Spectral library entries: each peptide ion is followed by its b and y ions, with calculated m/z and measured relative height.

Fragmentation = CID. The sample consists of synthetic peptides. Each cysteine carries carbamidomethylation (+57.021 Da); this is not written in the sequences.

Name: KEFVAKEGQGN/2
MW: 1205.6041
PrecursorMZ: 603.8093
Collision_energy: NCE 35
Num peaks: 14
258.145 122 b2
316.654 49 y6²⁺
405.213 146 b3
504.282 926 b4
509.272 73 b9²⁺
575.319 926 b5
632.300 560 y6
703.414 877 b6
802.405 317 y8
832.456 73 b7
949.474 999 y9
1017.536 146 b9
1074.558 122 b10
1078.516 512 y10

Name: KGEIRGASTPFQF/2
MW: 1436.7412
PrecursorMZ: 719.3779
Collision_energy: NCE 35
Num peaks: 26
294.145 80 y2
315.166 30 b3
428.250 10 b4
441.213 30 y3
450.749 20 b9²⁺
499.275 40 b10²⁺
505.756 30 y9²⁺
538.266 460 y4
562.298 10 y10²⁺
572.809 120 b11²⁺
584.352 110 b5
626.820 20 y11²⁺
636.838 999 b12²⁺
639.314 110 y5
641.373 60 b6
655.330 50 y12²⁺
712.410 50 b7
799.442 90 b8
854.404 30 y8
900.490 480 b9
997.543 20 b10
1010.505 50 y9
1123.589 110 y10
1144.611 330 b11
1252.632 20 y11
1309.654 180 y12

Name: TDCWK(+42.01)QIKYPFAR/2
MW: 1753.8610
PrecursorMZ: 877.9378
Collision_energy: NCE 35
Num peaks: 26
377.113 30 b3
393.224 10 y3
431.182 10 b6²⁺
487.724 20 b7²⁺
490.277 719 y4
551.771 20 b8²⁺
596.846 60 y9²⁺
633.303 20 b9²⁺
653.341 729 y5
689.885 260 y10²⁺
733.297 90 b5
755.363 30 b11²⁺
769.900 999 y11²⁺
781.436 430 y6
790.882 60 b12²⁺
827.414 70 y12²⁺
861.356 210 b6
894.520 320 y7
974.440 260 b7
1022.578 350 y8
1102.535 30 b8
1192.684 170 y9
1265.598 370 b9
1362.651 10 b10
1378.763 60 y10
1580.757 50 b12

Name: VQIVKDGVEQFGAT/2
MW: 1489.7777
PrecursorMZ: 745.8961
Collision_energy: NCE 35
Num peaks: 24
228.134 182 b2
341.218 337 b3
395.193 169 y4
440.287 311 b4
523.251 169 y5
548.803 52 b10²⁺
568.382 78 b5
622.338 298 b11²⁺
632.333 130 y12²⁺
650.848 311 b12²⁺
652.294 260 y6
683.409 143 b6
686.367 999 b13²⁺
696.362 52 y13²⁺
808.384 52 y8
839.499 532 b8
923.411 182 y9
968.541 350 b9
1051.505 402 y10
1096.600 506 b10
1150.574 389 y11
1243.668 311 b11
1263.658 389 y12
1300.690 52 b12

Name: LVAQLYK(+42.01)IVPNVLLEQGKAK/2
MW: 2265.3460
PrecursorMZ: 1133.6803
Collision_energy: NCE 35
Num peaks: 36
403.266 10 y4
412.255 10 b4
525.340 20 b5
531.325 20 y5
660.367 60 y6
688.403 50 b6
747.458 10 b13²⁺
773.452 50 y7
789.983 10 y14²⁺
858.508 150 b7
868.521 10 b15²⁺
871.514 50 y15²⁺
886.536 60 y8
928.056 40 y16²⁺
932.551 10 b16²⁺
971.592 190 b8
985.604 30 y9
992.086 20 y17²⁺
1025.109 20 b18²⁺
1027.604 90 y18²⁺
1060.628 20 b19²⁺
1070.661 180 b9
1077.138 20 y19²⁺
1099.647 40 y10
1167.714 20 b10
1196.700 999 y11
1281.757 20 b11
1295.768 519 y12
1380.825 30 b12
1408.852 320 y13
1493.909 10 b13
1578.958 180 y14
1606.993 10 b14
1736.036 10 b15
1742.021 120 y15
1855.105 20 y16